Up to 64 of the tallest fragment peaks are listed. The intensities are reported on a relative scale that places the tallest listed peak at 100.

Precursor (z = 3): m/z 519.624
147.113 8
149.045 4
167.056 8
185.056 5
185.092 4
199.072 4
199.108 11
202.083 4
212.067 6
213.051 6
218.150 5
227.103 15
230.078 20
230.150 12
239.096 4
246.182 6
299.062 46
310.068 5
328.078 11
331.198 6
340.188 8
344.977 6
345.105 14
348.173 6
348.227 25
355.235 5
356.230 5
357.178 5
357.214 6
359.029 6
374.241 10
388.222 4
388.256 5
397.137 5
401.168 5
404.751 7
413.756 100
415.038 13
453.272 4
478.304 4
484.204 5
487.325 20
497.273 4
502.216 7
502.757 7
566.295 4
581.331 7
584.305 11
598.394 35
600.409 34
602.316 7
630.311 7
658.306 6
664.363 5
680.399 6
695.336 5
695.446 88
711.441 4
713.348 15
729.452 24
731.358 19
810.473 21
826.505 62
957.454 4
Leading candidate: TKTPSSEPELIQVK
Confidence in the match: confident, 99%
Other candidates: none
Modified residues: none
Formula: C68H117N17O24
Explained intensity: 52%
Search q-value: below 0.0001
Observed mass: 1555.850 Da
Order not fixed by the main ion series: T1-K2, P4-S6
What each peak is:
147.113 8 (y1)
149.045 4 (unassigned)
167.056 8 (unassigned)
185.056 5 (unassigned)
185.092 4 (int. PS)
199.072 4 (unassigned)
199.108 11 (int. TP)
202.083 4 (unassigned)
212.067 6 (unassigned)
213.051 6 (unassigned)
218.150 5 (unassigned)
227.103 15 (int. EP)
230.078 20 (unassigned)
230.150 12 (b2)
239.096 4 (unassigned)
246.182 6 (y2)
299.062 46 (unassigned)
310.068 5 (unassigned)
328.078 11 (unassigned)
331.198 6 (b3)
340.188 8 (int. PEL)
344.977 6 (unassigned)
345.105 14 (unassigned)
348.173 6 (unassigned)
348.227 25 (unassigned)
355.235 5 (int. LIQ)
356.230 5 (y3-H2O)
357.178 5 (b7-H2O++)
357.214 6 (y3-NH3)
359.029 6 (unassigned)
374.241 10 (y3)
388.222 4 (unassigned)
388.256 5 (unassigned)
397.137 5 (unassigned)
401.168 5 (int. PSSE)
404.751 7 (y7-H2O++)
413.756 100 (y7++)
415.038 13 (unassigned)
453.272 4 (int. PELI)
478.304 4 (unassigned)
484.204 5 (unassigned)
487.325 20 (y4)
497.273 4 (b5-H2O)
502.216 7 (unassigned)
502.757 7 (unassigned)
566.295 4 (unassigned)
581.331 7 (int. PELIQ)
584.305 11 (b6-H2O)
598.394 35 (unassigned)
600.409 34 (y5)
602.316 7 (b6)
630.311 7 (unassigned)
658.306 6 (unassigned)
664.363 5 (y12++)
680.399 6 (int. PELIQV)
695.336 5 (unassigned)
695.446 88 (unassigned)
711.441 4 (y6-H2O)
713.348 15 (b7-H2O)
729.452 24 (y6)
731.358 19 (b7)
810.473 21 (unassigned)
826.505 62 (y7)
957.454 4 (b9)
Probable second peptide in the scan: DNDPPIAVAK, 2+, precursor 520.28. Ions: 218.150 y2, 230.078 b2, 345.105 b3, 388.256 y4, 598.394 y6, 695.446 y7, 810.473 y8

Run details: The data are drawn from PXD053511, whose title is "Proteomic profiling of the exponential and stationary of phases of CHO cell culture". This sample is of Cricetulus griseus origin. Sample details: strain: CHO-K1GS (non-antibody producing); material: cell pellet; medium: CD FortiCHO with 4 mM L-glutamine; treatment: cycloheximide before harvest; dose: 100 µg/ml for 5 min; time: 96 h (exponential phase). Digested with trypsin. Acquisition: HCD on Orbitrap Eclipse.